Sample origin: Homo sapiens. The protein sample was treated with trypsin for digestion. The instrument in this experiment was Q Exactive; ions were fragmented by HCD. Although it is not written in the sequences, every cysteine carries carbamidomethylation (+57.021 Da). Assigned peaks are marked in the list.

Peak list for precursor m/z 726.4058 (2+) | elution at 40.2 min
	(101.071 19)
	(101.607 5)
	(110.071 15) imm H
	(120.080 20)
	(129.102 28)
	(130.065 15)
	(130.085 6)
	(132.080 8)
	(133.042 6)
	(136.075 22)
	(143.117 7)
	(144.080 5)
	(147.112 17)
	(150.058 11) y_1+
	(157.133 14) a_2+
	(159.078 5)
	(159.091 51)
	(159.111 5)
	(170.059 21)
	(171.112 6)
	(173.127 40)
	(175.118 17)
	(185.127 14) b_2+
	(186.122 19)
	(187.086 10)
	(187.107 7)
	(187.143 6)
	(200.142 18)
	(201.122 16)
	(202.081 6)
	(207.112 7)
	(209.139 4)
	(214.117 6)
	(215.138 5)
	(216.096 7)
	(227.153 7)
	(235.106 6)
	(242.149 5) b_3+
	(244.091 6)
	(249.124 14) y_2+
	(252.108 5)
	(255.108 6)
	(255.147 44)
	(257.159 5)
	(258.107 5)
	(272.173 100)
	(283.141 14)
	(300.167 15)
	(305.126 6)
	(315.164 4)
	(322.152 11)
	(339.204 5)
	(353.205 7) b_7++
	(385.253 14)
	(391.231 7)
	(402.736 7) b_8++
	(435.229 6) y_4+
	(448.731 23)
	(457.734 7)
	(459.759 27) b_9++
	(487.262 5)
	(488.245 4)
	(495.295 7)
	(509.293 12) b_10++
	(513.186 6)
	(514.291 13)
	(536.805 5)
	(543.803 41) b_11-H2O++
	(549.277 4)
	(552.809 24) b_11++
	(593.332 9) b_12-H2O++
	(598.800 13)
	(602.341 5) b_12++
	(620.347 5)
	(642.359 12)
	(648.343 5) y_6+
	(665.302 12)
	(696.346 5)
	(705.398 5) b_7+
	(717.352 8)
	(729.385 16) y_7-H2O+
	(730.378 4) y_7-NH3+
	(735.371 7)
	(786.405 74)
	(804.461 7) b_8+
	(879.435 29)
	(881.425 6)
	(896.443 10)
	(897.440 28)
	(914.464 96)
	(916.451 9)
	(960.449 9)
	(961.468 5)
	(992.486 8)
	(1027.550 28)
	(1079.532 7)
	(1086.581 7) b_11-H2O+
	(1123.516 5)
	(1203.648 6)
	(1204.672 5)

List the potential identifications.
LAGKPTHVNVSVVM
Match confidence: high